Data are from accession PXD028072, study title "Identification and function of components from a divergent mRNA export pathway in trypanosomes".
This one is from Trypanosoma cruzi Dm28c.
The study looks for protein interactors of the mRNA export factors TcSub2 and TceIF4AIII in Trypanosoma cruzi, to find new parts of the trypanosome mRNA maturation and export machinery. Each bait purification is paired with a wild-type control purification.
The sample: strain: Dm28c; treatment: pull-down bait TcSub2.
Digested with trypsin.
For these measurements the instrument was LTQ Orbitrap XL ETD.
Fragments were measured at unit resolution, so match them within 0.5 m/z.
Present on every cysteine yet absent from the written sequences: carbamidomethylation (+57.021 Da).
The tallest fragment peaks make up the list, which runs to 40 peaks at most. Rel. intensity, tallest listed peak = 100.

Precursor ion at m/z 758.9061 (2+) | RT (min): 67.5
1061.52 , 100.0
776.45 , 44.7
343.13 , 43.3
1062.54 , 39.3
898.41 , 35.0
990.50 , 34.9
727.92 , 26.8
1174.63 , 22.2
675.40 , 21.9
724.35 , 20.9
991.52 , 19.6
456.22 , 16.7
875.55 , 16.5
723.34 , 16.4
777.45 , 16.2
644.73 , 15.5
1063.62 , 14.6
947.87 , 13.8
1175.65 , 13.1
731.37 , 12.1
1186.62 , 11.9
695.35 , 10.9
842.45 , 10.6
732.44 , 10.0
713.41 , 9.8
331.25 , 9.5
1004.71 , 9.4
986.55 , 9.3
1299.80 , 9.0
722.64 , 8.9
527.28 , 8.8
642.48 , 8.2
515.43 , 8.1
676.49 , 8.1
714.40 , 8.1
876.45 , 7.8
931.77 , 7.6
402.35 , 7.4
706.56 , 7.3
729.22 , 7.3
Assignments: 331.25 is y(3), 402.35 is y(4), 515.43 is y(5), 675.40 is y(6), 776.45 is y(7), 875.55 is y(8), 990.50 is y(9), 1061.52 is y(10), 1174.63 is y(11), 343.13 is b(3), 456.22 is b(4), 527.28 is b(5), 642.48 is b(6), 842.45 is b(8), 1186.62 is b(11), 1299.80 is b(12), 723.34 is b(7)-H2O, 724.35 is b(7)-NH3, 713.41 is a(7), 676.49 is y(6) iso1, 777.45 is y(7) iso1, 876.45 is y(8) iso1, 991.52 is y(9) iso1, 1062.54 is y(10) iso1, 1175.65 is y(11) iso1
What it could be:
#1 NDLIADVTCIALAK | 99%
PTMs: only the fixed ones
Elemental formula: C65H113N17O22S
Theoretical neutral mass: 1515.7967 Da
Matched intensity: 73%
Taxon: Trypanosoma cruzi
Observed mass: 1515.798 Da
Residues whose order the peaks leave open: N1-L3, A13-K14